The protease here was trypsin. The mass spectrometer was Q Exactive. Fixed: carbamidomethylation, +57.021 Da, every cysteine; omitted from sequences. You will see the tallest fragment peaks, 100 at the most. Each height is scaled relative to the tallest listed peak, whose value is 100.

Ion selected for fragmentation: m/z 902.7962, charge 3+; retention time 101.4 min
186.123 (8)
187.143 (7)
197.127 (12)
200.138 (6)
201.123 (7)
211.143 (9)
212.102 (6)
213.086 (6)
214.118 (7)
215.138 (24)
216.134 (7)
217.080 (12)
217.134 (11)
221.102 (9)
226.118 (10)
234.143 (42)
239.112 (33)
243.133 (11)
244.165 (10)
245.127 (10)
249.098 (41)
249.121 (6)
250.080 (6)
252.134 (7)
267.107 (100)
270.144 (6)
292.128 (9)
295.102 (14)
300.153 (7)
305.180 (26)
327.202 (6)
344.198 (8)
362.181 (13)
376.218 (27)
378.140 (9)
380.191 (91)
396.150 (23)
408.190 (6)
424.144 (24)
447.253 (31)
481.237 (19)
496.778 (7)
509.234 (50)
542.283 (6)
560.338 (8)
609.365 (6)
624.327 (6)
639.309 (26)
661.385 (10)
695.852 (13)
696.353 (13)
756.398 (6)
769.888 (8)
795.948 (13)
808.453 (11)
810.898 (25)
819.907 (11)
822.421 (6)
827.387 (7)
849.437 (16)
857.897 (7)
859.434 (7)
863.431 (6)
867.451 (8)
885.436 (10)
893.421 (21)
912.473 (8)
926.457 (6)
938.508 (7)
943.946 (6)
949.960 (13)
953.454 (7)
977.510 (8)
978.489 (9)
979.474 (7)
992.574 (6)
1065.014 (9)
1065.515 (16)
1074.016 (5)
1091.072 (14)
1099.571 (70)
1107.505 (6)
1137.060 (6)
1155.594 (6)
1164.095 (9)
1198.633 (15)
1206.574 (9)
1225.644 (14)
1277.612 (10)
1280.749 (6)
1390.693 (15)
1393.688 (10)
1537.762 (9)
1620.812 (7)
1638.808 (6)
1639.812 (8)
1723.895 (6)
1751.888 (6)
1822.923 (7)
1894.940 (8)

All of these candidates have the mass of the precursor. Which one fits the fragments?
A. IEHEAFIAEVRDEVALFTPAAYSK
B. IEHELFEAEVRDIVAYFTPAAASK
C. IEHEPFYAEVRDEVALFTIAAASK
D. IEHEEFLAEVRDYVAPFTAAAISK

Option C.

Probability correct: 99%
Peak identities: 234.143: y2 | 305.180: y3 | 376.218: y4 | 447.253: y5 | 560.338: y6 | 661.385: y7 | 808.453: y8 | 992.574: y10 | 795.948: y15++ | 977.510: y18++ | 1099.571: y20++ | 1164.095: y21++ | 243.133: b2 | 380.191: b3 | 509.234: b4 | 857.897: b14++ | 893.421: b15++ | 949.960: b16++ | 1074.016: b18++ | 216.134: y2-H2O | 362.181: b3-H2O | 1065.014: b18-H2O++ | 1065.515: b18-NH3++ | 215.138: a2 | 481.237: a4 | 214.118: int AAA | 300.153: int AEV | 327.202: int IAAA | 378.140: int EHE-H2O | 396.150: int EHE | 408.190: int PFY